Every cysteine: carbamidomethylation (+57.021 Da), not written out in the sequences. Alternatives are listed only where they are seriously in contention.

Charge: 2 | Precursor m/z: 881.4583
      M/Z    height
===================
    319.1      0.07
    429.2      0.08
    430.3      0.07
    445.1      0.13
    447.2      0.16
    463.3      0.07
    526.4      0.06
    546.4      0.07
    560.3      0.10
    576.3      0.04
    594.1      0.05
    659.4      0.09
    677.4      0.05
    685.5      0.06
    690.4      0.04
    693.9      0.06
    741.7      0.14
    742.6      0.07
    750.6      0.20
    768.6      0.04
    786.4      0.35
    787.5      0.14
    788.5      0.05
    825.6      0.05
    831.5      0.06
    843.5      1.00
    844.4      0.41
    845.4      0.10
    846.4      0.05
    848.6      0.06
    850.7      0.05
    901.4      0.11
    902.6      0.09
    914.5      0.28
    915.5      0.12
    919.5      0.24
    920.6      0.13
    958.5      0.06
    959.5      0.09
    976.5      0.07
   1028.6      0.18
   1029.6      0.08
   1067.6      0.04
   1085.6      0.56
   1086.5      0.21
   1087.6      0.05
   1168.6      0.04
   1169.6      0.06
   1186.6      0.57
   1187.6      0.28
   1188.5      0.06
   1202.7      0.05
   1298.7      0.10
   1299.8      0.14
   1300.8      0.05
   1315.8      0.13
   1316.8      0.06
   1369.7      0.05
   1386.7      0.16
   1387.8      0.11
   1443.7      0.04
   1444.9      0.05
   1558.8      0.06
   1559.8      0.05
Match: YVISLTGNAGPEIQDGK
Estimated confidence: secure, 99%
Could also be: none
Modifications: none
Formula: C77H124N20O27
Backbone bonds with an ion: 13 of 16
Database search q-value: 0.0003
Observed mass: 1760.902 Da
Order taken from the database: Y1-V2, P11-E12, G16-K17
Assignments:
y3	319.1
y4-H2O	429.2
y4	447.2
b4	463.3
y5	560.3
b5	576.3
b6-H2O	659.4
b6	677.4
y14 2+	693.9
y15 2+	750.6
y7-H2O	768.6
y7	786.4
y7 isotope	787.5
y8-H2O	825.6
b8-NH3	831.5
y8	843.5
y8 isotope	844.4
b8	848.6
b9-H2O	901.4
y9	914.5
y9 isotope	915.5
b9	919.5
b9 isotope	920.6
b10-H2O	958.5
b10-NH3	959.5
b10	976.5
y10	1028.6
y10 isotope	1029.6
y11-H2O	1067.6
y11	1085.6
y11 isotope	1086.5
y12-H2O	1168.6
y12-NH3	1169.6
y12	1186.6
y12 isotope	1187.6
b12	1202.7
b13-NH3	1298.7
y13	1299.8
y13 isotope	1300.8
b13	1315.8
b13 isotope	1316.8
y14-NH3	1369.7
y14	1386.7
y14 isotope	1387.8
b14	1443.7
b15	1558.8
b15 isotope	1559.8

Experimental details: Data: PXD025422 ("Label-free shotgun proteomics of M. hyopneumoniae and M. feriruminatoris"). Organisms in this study: Mesomycoplasma hyopneumoniae 232 and Mycoplasma feriruminatoris. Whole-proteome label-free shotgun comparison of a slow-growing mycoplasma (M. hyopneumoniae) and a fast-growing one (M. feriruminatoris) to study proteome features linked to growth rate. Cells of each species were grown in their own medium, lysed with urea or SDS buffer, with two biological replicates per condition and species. Conditions of this sample: strain: 232; material: cells; medium: Hayflick medium without glucose with 0.5% sodium pyruvate; time: 48 h growth. The proteins were cleaved with trypsin. Setup: LTQ Orbitrap Velos, CID. Expect fragment mass errors of up to 0.5 m/z.